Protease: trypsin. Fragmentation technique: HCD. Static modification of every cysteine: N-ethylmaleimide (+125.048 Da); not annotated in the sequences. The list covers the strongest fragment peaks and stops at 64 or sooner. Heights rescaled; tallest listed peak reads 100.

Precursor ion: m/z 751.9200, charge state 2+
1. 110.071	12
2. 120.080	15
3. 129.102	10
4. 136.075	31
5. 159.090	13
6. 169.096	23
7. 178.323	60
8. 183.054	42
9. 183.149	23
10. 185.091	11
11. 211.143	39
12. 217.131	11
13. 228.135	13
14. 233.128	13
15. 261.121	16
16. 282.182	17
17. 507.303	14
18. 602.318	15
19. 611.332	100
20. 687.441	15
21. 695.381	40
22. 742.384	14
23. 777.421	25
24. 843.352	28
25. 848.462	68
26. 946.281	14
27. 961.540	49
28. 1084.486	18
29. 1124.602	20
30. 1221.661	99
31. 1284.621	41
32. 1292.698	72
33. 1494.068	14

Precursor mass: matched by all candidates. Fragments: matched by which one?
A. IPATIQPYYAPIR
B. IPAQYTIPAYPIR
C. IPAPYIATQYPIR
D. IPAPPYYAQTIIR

The answer is C.

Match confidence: firm, 99%
Ions assigned: {"136.075": "immonium Y", "169.096": "int PA", "183.149": "a2", "211.143": "b2", "233.128": "int PY-CO", "261.121": "int PY", "282.182": "b3", "611.332": "y10^2+", "695.381": "y12^2+", "777.421": "y6", "848.462": "y7", "961.540": "y8", "1124.602": "y9", "1221.661": "y10", "1292.698": "y11"}